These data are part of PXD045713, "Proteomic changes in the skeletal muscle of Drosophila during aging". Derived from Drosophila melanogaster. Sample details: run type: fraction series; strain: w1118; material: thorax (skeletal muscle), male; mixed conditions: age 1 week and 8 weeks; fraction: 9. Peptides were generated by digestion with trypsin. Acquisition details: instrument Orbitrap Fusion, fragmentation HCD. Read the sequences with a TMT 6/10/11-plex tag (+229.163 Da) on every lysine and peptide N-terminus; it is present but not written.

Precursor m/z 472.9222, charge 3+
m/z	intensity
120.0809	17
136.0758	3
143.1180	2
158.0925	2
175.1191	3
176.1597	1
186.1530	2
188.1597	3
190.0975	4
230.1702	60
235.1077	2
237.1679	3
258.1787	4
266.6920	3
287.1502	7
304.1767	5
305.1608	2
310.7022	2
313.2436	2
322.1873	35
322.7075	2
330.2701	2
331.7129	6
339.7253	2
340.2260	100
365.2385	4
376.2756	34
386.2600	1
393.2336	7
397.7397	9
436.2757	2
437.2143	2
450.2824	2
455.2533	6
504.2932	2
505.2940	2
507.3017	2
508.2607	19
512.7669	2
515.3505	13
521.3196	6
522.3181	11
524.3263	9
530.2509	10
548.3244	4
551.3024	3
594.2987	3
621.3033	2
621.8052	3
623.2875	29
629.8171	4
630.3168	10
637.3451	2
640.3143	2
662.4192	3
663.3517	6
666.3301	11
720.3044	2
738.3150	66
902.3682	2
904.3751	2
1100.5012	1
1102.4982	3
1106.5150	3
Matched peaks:
376.2756	y1 +K
266.6920	y2(2+) +R
340.2260	y3(2+) +F
397.7397	y4(2+) +D
455.2533	y5(2+) +D
512.7669	y6(2+) +D
393.2336	b1 +Y
508.2607	b2 +D
623.2875	b3 +D
738.3150	b4 +D
515.3505	y2-NH3
258.1787	y2-NH3(2+)
662.4192	y3-NH3
331.7129	y3-NH3(2+)
720.3044	b4-H2O
365.2385	a1
304.1767	internal FR
120.0809	imm. F
136.0758	imm. Y
230.1702	whole tag
Peptide call: YDDDFRK
Confidence: confident, 99%
Modified residues: only the fixed ones
Elemental formula: C58[13C]8H99N13[15N]2O19
Theoretical neutral mass: 1415.7451 Da
Bonds covered: 6 of 6
Measured neutral mass: 1415.745 Da
Residues the ladder does not order: none